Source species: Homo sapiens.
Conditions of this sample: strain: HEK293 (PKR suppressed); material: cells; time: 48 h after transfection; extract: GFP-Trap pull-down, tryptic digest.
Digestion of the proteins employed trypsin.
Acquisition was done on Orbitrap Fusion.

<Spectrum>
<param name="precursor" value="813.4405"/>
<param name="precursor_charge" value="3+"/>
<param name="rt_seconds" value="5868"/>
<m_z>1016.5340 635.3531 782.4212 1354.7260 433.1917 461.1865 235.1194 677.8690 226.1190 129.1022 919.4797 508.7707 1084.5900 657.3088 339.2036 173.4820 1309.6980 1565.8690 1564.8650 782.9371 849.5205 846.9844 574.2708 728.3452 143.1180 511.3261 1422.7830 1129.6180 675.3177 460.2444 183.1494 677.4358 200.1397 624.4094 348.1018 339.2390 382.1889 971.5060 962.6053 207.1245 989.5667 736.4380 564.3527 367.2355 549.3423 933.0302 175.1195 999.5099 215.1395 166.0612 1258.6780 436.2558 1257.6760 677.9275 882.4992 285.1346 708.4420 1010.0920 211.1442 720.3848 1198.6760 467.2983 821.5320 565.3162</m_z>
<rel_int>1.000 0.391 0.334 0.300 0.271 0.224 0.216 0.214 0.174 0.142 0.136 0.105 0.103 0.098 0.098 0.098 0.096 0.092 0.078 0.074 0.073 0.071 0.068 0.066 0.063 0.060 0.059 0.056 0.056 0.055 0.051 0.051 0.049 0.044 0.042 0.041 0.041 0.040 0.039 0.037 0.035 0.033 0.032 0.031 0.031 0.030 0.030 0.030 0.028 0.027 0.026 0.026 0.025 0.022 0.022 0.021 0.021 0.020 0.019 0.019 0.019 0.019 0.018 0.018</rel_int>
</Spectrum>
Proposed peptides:
  LLEELQRLETELGQPAERWK (60%)
  none of these (40%)
Fragment assignments: 971.5060 y8; 1084.5900 y9; 882.4992 b7; 1354.7260 b11; 677.8690 b11(2+); 129.1022 y1-H2O